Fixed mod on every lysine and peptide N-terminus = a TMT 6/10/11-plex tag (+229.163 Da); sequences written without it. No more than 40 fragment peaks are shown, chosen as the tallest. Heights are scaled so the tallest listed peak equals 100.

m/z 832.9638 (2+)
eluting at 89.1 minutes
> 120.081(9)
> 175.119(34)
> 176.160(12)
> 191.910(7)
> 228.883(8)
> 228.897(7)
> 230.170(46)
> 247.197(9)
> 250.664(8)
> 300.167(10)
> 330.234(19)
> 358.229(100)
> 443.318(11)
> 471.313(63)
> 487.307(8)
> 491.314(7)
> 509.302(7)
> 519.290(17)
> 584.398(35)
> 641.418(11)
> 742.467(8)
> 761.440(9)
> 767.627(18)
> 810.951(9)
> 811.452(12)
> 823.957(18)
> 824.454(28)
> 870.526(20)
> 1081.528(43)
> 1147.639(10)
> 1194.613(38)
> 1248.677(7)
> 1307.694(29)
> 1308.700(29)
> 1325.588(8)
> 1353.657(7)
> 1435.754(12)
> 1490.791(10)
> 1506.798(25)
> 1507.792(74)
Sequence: QIIGTQFETTAAR (almost certain)
Mods: only the fixed ones
Formula: C70[13C]4H122N19[15N]O23
Calculated monoisotopic mass: 1663.9096 Da
Precursor error: +2.1 ppm
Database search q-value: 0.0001
Residues whose order the peaks leave open: F7-E8, T9-A12
Marked peaks: 358.229 b1+; 471.313 b2+; 230.170 tag ion; 1081.528 y10+; 1194.613 y11+; 584.398 b3+; 175.119 y1+; 1308.700 y12+ isotope; 1307.694 y12+; 824.454 prec-NH3++; 870.526 b6+; 330.234 a1+; 823.957 prec-H2O++; 519.290 y5+; 641.418 b4+; 443.318 a2+; 300.167 y3-NH3+; 120.081 imm F; 742.467 b5+

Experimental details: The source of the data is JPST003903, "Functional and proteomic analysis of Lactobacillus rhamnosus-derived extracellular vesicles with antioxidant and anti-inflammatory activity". The sample was taken from Lacticaseibacillus rhamnosus. Sample conditions: strain: BS-Pro-8 (KCTC 15876BP); material: bacterial vesicles (extracellular vesicles and cell-derived vesicles, pooled); method: TMT 6-plex, nano-LC C18, Orbitrap Exploris 480; tmt channels: extracellular vesicles and cell-derived vesicles. The enzyme used for digestion was trypsin. Fragmentation was done with HCD.